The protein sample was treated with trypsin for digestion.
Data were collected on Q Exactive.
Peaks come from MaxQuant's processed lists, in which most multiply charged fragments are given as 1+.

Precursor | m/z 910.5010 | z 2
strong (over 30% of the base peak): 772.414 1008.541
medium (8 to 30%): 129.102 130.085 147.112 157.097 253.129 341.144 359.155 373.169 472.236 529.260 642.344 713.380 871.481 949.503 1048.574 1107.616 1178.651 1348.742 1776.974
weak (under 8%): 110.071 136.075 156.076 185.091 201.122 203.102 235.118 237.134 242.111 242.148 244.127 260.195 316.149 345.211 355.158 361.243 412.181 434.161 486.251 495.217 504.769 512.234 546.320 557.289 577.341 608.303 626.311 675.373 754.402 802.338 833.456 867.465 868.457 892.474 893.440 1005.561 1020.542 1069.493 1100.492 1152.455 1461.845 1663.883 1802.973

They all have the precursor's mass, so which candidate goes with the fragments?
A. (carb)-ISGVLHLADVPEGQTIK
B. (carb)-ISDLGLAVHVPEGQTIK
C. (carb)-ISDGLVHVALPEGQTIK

Choose B, (carb)-ISDLGLAVHVPEGQTIK. Matching b and y ions: 12 for A, 23 for B and 13 for C.

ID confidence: 0.90
Explained peaks: 110.071 = imm(H), 129.102 = a1, 130.085 = y1-NH3, 147.112 = y1, 157.097 = b1, 237.134 = internal VH, 242.148 = internal GLA, 244.127 = b2, 260.195 = y2, 316.149 = internal SDL, 341.144 = b3-H2O, 359.155 = b3, 361.243 = y3, 373.169 = internal SDLG, 412.181 = internal PEGQ, 472.236 = b4, 504.769 = y9 2+, 529.260 = b5, 546.320 = y5, 626.311 = internal PEGQTI, 642.344 = b6, 675.373 = y6, 713.380 = b7, 754.402 = y7-H2O, 772.414 = y7, 871.481 = y8, 949.503 = b9, 1008.541 = y9, 1048.574 = b10, 1107.616 = y10, 1178.651 = y11, 1348.742 = y13, 1461.845 = y14, 1663.883 = y16